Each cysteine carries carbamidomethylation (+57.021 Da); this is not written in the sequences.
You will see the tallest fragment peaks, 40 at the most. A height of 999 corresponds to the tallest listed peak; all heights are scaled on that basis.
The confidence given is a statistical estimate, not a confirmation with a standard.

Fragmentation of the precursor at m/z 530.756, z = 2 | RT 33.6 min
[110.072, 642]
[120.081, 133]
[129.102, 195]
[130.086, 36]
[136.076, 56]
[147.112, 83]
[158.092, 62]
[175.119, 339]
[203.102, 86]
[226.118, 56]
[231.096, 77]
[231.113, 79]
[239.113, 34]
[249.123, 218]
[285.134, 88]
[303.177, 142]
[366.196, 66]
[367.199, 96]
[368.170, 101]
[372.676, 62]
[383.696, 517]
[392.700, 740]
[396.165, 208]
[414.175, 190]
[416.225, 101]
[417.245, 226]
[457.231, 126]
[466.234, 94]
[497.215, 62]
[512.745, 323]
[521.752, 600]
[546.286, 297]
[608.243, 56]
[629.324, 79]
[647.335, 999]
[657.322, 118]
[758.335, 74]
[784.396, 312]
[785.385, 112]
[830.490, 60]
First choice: EFHTELER
Posterior probability: 0.99
Chemical formula: C46H69N13O16
Theoretical neutral mass: 1059.4985 Da
Share of listed intensity explained: 77%
Backbone bonds with an ion: 6 of 7
Stretches of unproven order: L6-E7
What each peak is:
647.34: y5
392.70: y6++
110.07: imm H
521.75: p-H2O++
383.70: y6-H2O++
175.12: y1
784.40: y6
546.29: y4
417.25: y3
249.12: a2
396.17: b3-H2O
414.18: b3
120.08: imm F
457.23: y7-H2O++
466.23: y7++
285.13: internal FH
203.10: internal TE-CO
629.32: y5-H2O
231.10: internal TE
497.22: b4-H2O
158.09: y1-NH3
239.11: internal HT

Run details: Species of origin: Homo sapiens. MS2 fragmentation method: HCD.